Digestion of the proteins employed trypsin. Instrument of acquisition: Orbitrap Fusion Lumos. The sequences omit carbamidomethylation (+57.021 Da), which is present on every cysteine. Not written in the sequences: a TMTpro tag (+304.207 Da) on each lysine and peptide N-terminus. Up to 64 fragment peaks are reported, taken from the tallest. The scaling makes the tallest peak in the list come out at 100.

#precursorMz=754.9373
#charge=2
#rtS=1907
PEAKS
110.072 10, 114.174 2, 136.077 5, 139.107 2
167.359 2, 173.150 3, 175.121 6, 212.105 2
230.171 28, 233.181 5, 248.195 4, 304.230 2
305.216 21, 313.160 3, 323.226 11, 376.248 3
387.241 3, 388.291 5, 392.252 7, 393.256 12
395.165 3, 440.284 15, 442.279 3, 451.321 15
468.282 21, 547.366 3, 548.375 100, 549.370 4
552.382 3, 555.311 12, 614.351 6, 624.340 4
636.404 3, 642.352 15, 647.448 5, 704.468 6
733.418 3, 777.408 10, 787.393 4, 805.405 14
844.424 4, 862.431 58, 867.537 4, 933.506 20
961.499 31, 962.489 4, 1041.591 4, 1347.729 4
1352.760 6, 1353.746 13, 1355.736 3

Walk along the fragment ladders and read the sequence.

The 2+ precursor at m/z 754.9373 corresponds to a neutral mass of 1507.860 Da.

The y ladder begins at 19.018 (water plus a proton) and is read from the C-terminus:
y1 451.321: +432.303 = K(+304.21)
y2 548.375: +97.054 = P
y3 647.448: +99.073 = V
y4 704.468: +57.020 = G
y5 867.537: +163.069 = Y
y7 1041.591: +174.054 = maybe S + S
Delta mass, final y ion to intact peptide (MH+): 467.28 = Y with the terminal +304.21

Series: b; read from: N-terminus; start: a proton (1.007):
b1 468.282: +467.275 = Y with the terminal +304.21
b2 555.311: +87.029 = S
b3 642.352: +87.041 = S
b4 805.405: +163.053 = Y
b5 862.431: +57.026 = G
b6 961.499: +99.068 = V
Difference between MH+ less water and the last b ion: 529.36 = a gap that fits K(+304.21) + P (order open)

The matching peptide is YSSYGVPK; 1507.853 Da is its calculated mass.

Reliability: 0.99
Matched peaks: 548.375 is y2+, 862.431 is b5+, 961.499 is b6+, 468.282 is b1+, 305.216 is tag ion, 933.506 is a6+, 440.284 is a1+, 451.321 is y1+, 642.352 is b3+, 805.405 is b4+, 555.311 is b2+, 777.408 is a4+, 704.468 is y4+, 614.351 is a3+, 647.448 is y3+, 136.077 is immonium Y, 624.340 is b3-H2O+, 787.393 is b4-H2O+, 867.537 is y5+, 844.424 is b5-H2O+, 1041.591 is y7+